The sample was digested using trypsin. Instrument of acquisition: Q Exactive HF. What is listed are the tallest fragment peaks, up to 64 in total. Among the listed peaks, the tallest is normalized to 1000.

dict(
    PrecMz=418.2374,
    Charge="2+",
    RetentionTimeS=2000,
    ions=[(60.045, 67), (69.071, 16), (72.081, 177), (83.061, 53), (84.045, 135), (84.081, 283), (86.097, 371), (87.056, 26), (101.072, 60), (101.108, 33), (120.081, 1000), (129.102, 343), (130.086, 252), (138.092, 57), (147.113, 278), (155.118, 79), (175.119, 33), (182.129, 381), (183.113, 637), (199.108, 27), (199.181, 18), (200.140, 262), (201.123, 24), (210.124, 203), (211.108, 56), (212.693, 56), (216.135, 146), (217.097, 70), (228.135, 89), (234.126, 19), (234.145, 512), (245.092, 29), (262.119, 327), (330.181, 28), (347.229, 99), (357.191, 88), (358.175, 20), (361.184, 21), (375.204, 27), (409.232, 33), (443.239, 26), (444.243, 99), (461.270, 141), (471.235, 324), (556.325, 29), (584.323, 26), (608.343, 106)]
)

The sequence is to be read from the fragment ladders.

Precursor record: m/z 418.2374 | charge 2+ | neutral mass 834.460 Da.

y ladder, starting at 19.018 for water plus a proton, read from the C-terminus:
y1 147.113: +128.095 = K
y2 234.145: +87.032 = S
y3 347.229: +113.084 = L/I
y4 461.270: +114.041 = N
y5 608.343: +147.073 = F
From the final y ion to the full peptide (MH+): 227.12 = a gap (could be A + R, or L/I + N, or Q + V, in either order)

In the b series, reading runs from the N-terminus and begins at a proton (1.007):
b2 228.135: +227.128 = a gap (could be A + R, or L/I + N, or Q + V, in either order)
b3 375.204: +147.069 = F

What the steps support is <227.128>FNLSK; they leave the rest open. L stands for leucine or isoleucine, which have the same mass.

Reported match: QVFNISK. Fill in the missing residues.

Gap 227.128 -> QV (227.127)
Total: 834.460 Da calculated, 834.460 Da from the precursor.

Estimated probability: 99%
Peak identities: [(147.11, "y1"), (234.15, "y2"), (347.23, "y3"), (461.27, "y4"), (608.34, "y5"), (228.14, "b2"), (375.20, "b3"), (129.10, "y1-18"), (130.09, "y1-17"), (216.14, "y2-18"), (444.24, "y4-17"), (210.12, "b2-18"), (211.11, "b2-17"), (357.19, "b3-18"), (358.18, "b3-17"), (471.24, "b4-18"), (584.32, "b5-18"), (101.07, "a1"), (200.14, "a2"), (409.23, "parent-18^2+"), (183.11, "internal IS-18"), (201.12, "internal IS"), (234.13, "internal FN-28"), (262.12, "internal FN"), (60.05, "Imm-S"), (72.08, "Imm-V"), (84.05, "Imm-Q-17"), (84.08, "Imm-K-17"), (86.10, "Imm-L/I"), (87.06, "Imm-N"), (101.11, "Imm-K"), (120.08, "Imm-F")]